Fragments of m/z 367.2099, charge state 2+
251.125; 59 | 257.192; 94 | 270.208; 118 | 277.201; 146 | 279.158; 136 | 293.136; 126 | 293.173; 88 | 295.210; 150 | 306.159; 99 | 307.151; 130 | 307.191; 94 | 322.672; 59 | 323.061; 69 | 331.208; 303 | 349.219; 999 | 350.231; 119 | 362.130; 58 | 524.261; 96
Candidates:
1. AHPPGVR (confidence 85%)
Modifications: none
Theoretical neutral mass: 732.4031 Da
Matched intensity: 14%
Bond coverage: 2 of 6
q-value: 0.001
Measured neutral mass: 732.405 Da
Peaks accounted for: b3 = 306.16, y3 = 331.21

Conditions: The digesting enzyme was trypsin. Acquisition: HCD on Orbitrap Exploris 480.